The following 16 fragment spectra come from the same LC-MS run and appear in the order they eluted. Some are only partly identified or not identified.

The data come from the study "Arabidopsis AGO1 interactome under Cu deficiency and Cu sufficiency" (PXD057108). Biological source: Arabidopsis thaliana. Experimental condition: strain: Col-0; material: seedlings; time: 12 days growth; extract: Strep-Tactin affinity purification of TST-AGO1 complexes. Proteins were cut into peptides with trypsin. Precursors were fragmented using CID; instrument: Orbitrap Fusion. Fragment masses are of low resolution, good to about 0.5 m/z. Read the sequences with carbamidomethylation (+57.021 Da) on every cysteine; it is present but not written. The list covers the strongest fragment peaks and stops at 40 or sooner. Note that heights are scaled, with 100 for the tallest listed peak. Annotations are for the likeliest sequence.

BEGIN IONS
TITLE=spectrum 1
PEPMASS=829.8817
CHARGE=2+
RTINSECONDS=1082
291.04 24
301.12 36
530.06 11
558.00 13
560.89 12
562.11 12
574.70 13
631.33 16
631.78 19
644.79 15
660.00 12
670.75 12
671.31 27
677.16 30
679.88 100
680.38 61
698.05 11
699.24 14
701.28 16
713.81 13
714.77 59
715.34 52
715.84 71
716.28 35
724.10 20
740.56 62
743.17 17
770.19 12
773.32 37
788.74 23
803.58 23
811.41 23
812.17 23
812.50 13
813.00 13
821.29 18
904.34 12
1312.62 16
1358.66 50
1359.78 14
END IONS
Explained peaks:
- 904.34: y8
- 631.78: y11^2
- 1358.66: y12
- 679.88: y12^2
- 301.12: b2
- 1312.62: b11
- 701.28: y6-H2O
- 1359.78: y12 13C
Peptide call: YHPDKNQGNEEATR, probable, 90%
Mods: none | Mass error: +2.6 ppm | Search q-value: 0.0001

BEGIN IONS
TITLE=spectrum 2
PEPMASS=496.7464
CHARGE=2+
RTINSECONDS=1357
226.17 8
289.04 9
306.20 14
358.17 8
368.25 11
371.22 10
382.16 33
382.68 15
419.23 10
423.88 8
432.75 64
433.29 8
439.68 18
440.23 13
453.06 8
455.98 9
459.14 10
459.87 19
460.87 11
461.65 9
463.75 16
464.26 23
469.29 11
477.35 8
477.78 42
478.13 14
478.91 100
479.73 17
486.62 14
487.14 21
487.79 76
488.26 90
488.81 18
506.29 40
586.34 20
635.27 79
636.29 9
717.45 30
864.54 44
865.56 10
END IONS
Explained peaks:
- 306.20: y2
- 419.23: y3
- 506.29: y4
- 635.27: y5
- 382.16: y6^2
- 439.68: y7^2
- 358.17: b4
- 487.14: b5
- 289.04: y2-NH3
- 469.29: b5-H2O
- 487.79: prec-H2O^2
- 636.29: y5 13C
Peptide call: GGDKESIMR, secure, 99%
Mods: none | Mass error: +2.6 ppm | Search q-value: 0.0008

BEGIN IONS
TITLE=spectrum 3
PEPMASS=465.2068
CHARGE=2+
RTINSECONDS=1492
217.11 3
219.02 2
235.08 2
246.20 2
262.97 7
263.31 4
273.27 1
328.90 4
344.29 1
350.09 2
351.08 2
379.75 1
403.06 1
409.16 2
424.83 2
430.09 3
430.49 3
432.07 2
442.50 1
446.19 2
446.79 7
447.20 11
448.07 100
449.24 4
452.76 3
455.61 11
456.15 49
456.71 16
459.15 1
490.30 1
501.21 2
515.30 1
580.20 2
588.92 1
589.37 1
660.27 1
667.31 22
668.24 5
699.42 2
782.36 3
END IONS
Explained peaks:
- 580.20: y5
- 667.31: y6
- 782.36: y7
- 262.97: b2
- 235.08: a2
- 456.15: prec-H2O^2
- 668.24: y6 13C
Peptide call: FDSMNSTK, probable, 95%
Mods: none | Mass error: +3.2 ppm | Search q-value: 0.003

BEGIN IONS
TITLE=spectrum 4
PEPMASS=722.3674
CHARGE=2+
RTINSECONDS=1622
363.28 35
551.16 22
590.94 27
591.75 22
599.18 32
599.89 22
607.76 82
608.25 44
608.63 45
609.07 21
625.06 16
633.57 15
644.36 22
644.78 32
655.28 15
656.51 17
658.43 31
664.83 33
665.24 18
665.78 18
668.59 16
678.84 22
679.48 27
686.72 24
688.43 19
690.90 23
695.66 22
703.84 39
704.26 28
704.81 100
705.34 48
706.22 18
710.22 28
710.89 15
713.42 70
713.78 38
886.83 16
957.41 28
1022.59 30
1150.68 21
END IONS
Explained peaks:
- 679.48: y6
- 1022.59: y9
- 1150.68: y10
- 644.78: y11^2
- 551.16: b5
- 713.42: prec-H2O^2
Peptide call: VGHKEDVSNLSMK, probable, 90%
Mods: none | Mass error: +1.0 ppm | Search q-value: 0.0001

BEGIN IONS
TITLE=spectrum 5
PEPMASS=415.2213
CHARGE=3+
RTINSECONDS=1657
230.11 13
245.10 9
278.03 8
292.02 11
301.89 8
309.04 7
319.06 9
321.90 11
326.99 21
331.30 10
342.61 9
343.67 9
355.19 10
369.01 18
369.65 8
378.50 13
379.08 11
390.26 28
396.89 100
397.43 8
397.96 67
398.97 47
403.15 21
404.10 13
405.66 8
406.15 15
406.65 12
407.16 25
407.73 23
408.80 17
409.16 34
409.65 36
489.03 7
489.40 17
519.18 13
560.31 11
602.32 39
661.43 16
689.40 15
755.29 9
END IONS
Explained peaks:
- 390.26: y4
- 489.40: y5
- 560.31: y6
- 661.43: y7
- 331.30: y7^2
- 342.61: b6^2
- 755.29: b7
- 378.50: b7^2
- 409.16: prec-H2O^3
Peptide call: CAHTLTAVAATK, secure, 99%
Mods: only the fixed ones | Mass error: +2.4 ppm | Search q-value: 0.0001

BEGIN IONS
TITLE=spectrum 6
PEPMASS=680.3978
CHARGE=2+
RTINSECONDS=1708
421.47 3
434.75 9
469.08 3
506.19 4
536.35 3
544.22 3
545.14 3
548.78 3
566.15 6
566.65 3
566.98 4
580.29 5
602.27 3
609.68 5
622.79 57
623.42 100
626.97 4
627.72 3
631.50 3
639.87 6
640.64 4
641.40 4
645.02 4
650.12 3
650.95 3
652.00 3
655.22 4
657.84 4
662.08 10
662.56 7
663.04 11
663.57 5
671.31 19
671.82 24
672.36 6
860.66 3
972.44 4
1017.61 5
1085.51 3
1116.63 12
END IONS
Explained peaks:
- 1017.61: y9
- 1116.63: y10
- 622.79: y11^2
- 972.44: b9
- 1085.51: b10
- 671.31: prec-H2O^2
Peptide call: DKVTNETIALKK, probable, 90%
Mods: none | Mass error: +3.0 ppm | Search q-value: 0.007

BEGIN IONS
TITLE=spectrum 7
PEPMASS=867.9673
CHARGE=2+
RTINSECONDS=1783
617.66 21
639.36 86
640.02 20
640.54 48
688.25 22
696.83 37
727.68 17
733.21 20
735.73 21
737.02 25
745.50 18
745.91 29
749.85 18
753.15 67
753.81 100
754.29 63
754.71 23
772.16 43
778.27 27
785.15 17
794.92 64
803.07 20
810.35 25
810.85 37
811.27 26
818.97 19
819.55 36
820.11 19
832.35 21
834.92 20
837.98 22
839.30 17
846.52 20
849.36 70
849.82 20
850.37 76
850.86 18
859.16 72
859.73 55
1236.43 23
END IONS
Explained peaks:
- 696.83: y13^2
- 745.50: b14^2
- 794.92: b15^2
- 849.36: b8-H2O
- 859.16: prec-H2O^2
Peptide call: VNELRPGTNGHSLNVK, probable, 90%
Mods: none | Mass error: +1.6 ppm | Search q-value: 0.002

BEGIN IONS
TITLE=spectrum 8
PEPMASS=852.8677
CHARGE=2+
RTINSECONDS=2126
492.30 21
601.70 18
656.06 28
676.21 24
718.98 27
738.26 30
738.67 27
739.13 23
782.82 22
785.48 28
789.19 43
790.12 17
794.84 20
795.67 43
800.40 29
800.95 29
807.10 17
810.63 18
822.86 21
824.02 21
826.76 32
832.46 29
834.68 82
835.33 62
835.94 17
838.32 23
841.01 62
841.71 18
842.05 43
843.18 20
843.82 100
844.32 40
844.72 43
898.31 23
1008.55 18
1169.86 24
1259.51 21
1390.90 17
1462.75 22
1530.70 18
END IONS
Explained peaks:
- 656.06: y5
- 898.31: y8
- 1259.51: y11
- 676.21: b6
- 807.10: b7
- 1530.70: b14
- 800.40: y14-H2O^2
- 789.19: b7-H2O
- 843.82: prec-H2O^2
- 790.12: b7-H2O 13C
Peptide call: SRAMTEMNGAFCSSR, probable, 90%
Mods: only the fixed ones | Mass error: +1.8 ppm | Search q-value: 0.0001

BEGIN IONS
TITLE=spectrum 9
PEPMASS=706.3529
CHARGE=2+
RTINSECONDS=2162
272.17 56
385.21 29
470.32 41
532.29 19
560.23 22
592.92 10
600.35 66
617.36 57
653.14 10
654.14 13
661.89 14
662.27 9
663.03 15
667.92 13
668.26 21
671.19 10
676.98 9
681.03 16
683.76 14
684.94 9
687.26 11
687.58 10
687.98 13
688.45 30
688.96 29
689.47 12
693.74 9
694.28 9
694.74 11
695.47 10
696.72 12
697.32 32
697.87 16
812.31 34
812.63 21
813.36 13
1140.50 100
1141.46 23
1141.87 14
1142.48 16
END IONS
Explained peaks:
- 272.17: y2
- 812.31: y6
- 1142.48: y9
- 600.35: b5
- 1140.50: b9
- 697.32: prec-H2O^2
- 1141.46: b9 13C
Peptide call: LRQSDYFTEPR, probable, 90%
Mods: none | Mass error: +1.5 ppm | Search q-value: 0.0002

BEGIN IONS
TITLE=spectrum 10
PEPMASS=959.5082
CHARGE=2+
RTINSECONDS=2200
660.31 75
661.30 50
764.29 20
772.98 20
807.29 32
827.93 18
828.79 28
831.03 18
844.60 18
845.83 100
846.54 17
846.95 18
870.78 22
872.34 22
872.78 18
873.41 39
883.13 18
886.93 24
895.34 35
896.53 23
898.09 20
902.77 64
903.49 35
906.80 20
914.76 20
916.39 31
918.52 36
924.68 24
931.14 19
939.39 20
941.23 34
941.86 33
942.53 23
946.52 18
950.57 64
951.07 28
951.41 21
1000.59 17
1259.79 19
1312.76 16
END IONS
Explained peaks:
- 660.31: y6
- 872.34: y8
- 1000.59: y9
- 895.34: y17^2
- 918.52: b9
- 950.57: prec-H2O^2
Peptide call: EFVAAASELKPDSGVNRK, probable, 90%
Mods: none | Mass error: +3.3 ppm | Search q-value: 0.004

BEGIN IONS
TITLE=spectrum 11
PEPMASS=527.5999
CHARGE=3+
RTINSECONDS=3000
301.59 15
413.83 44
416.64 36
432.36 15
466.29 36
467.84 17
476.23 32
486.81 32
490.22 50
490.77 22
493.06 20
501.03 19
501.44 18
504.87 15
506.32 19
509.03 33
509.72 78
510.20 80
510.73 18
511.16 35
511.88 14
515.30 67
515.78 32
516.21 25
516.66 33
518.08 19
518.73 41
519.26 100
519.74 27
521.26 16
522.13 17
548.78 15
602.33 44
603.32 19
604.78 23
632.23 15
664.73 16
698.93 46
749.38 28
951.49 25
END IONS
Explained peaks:
- 515.30: y5
- 602.33: y6
- 301.59: y6^2
- 749.38: y7
- 416.64: b7^2
- 490.22: b8^2
- 603.32: y6 13C
Peptide call: SFQNNQLFSPSVGR, uncertain, 60%; another sequence or form, uncertain, 40%

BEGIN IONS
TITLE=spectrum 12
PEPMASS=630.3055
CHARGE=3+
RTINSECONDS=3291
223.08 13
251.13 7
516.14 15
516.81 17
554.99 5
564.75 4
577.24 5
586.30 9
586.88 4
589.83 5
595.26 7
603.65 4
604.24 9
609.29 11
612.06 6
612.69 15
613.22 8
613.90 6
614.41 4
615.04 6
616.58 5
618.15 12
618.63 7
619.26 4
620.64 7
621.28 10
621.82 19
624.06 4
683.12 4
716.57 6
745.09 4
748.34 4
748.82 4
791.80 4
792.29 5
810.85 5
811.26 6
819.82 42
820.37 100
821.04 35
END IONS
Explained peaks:
- 820.37: y15^2
- 251.13: b2
- 223.08: a2
- 516.14: y9-H2O^2 or y9-NH3^2
Peptide call: SYGSMDSLEPSKLFAEK, uncertain, 60%; another sequence or form, uncertain, 40%

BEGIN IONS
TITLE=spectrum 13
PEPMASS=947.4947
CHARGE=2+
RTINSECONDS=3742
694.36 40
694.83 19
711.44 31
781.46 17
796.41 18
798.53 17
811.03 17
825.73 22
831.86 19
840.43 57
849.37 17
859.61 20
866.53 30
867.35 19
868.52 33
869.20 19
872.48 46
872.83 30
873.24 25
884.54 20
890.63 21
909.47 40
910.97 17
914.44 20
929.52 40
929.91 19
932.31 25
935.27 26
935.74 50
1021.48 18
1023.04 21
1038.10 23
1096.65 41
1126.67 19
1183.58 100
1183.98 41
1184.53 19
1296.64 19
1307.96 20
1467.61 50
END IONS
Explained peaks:
- 796.41: y6
- 1096.65: y9
- 1183.58: y10
- 1296.64: y11
- 1467.61: y13
- 840.43: y15^2
- 711.44: b7
- 798.53: b8
- 694.36: b7-NH3
- 781.46: b8-NH3
Peptide call: TLLVGNISSNVEDYELK, probable, 90%
Mods: none | Mass error: +0.9 ppm | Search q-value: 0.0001

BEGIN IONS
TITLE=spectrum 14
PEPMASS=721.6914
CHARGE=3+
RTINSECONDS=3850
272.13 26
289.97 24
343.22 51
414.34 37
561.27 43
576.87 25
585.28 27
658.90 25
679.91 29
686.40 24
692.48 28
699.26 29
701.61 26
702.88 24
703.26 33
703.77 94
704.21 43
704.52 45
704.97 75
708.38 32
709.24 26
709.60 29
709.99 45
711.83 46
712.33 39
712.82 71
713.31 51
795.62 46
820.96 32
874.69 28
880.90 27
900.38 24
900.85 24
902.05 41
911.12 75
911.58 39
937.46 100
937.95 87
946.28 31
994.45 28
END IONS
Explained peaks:
- 272.13: y2
- 343.22: y3
- 414.34: y4
- 561.27: y5
- 994.45: y9
- 937.46: y17^2
- 289.97: b2
- 585.28: b10^2
- 911.12: b16^2
- 946.28: b17^2
- 703.26: y6-H2O
Peptide call: ECPLDLKEAISSVCFAAPR, probable, 90%
Mods: only the fixed ones | Mass error: +1.1 ppm | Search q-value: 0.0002

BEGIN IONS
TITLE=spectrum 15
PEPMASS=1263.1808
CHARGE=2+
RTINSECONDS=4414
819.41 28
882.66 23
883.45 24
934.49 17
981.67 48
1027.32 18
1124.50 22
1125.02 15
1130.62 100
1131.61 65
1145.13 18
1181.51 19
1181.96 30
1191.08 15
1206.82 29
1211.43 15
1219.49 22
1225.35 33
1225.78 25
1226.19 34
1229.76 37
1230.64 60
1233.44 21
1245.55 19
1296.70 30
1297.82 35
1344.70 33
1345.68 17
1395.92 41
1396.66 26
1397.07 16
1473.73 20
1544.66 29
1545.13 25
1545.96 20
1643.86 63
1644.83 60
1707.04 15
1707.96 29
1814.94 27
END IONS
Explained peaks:
- 819.41: y7
- 934.49: y8
- 1130.62: y10
- 1229.76: y11
- 1344.70: y12
- 1473.73: y13
- 1544.66: y14
- 1643.86: y15
- 882.66: b8
- 981.67: b9
- 1181.96: b11
- 1296.70: b12
- 1395.92: b13
- 1707.04: b16
- 1131.61: y10 13C
- 1345.68: y12 13C
- 1644.83: y15 13C
Peptide call: KLLDELGIVAEDVPVDEFTPLGR, probable, 90%
Mods: none | Mass error: +1.8 ppm | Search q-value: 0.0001

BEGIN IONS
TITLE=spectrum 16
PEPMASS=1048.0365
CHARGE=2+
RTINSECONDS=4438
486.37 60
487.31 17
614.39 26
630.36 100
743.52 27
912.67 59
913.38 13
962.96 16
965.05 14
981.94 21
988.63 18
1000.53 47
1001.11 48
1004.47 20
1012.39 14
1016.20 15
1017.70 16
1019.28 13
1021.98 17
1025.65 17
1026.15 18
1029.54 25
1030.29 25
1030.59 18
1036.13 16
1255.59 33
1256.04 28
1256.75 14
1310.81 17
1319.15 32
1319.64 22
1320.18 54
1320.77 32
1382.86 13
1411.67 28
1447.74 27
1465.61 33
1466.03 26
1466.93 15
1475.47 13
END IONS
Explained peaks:
- 630.36: y5
- 743.52: y6
- 1310.81: y10
- 1411.67: y11
- 912.67: y15^2
- 962.96: y16^2
- 1465.61: b13
- 1447.74: b13-H2O
Peptide call: GLTPDTVTYCMLIPLLCK, probable, 90%
Mods: only the fixed ones | Mass error: +1.0 ppm | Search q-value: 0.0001